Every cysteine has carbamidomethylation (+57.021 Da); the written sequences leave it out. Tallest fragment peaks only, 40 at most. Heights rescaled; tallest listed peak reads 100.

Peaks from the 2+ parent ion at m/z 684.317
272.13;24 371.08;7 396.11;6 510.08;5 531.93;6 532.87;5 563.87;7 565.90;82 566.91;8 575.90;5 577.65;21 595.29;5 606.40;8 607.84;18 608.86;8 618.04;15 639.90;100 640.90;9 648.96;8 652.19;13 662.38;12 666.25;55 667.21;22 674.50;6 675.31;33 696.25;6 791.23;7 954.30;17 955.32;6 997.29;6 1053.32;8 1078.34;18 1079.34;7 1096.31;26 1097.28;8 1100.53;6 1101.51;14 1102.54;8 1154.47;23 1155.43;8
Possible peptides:
#1 NVTVM[Dioxidation]AM[Oxidation]DSVPR [90%]
Modifications: dioxidation on M5 and oxidation on M7; Formula: C54H94N16O21S2; Calculated mass: 1366.6221 Da; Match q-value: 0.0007; From protein: NAD(P) transhydrogenase subunit alpha (pntA, P07001); Location: 109-120; Observed mass: 1366.619 Da; Order taken from the database: N1-V2, A6-S9, P11-R12
Ion assignments:
272.13;24[y2] 371.08;7[y3] 396.11;6[n/a] 510.08;5[n/a] 531.93;6[n/a] 532.87;5[n/a] 563.87;7[n/a] 565.90;82[n/a] 566.91;8[n/a] 575.90;5[n/a] 577.65;21[y10 2+] 595.29;5[n/a] 606.40;8[n/a] 607.84;18[n/a] 608.86;8[n/a] 618.04;15[n/a] 639.90;100[n/a] 640.90;9[n/a] 648.96;8[n/a] 652.19;13[n/a] 662.38;12[n/a] 666.25;55[n/a] 667.21;22[n/a] 674.50;6[n/a] 675.31;33[precursor-H2O 2+] 696.25;6[n/a] 791.23;7[y7] 954.30;17[y8] 955.32;6[y8 isotope] 997.29;6[b9] 1053.32;8[y9] 1078.34;18[b10-H2O] 1079.34;7[n/a] 1096.31;26[b10] 1097.28;8[b10 isotope] 1100.53;6[n/a] 1101.51;14[n/a] 1102.54;8[n/a] 1154.47;23[y10] 1155.43;8[y10 isotope]

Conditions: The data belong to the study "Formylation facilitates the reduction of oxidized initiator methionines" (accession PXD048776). The specimen is from Escherichia coli. Enzyme: trypsin. The spectra were recorded with CID fragmentation. Low-resolution MS/MS; allow 0.5 m/z on fragment masses.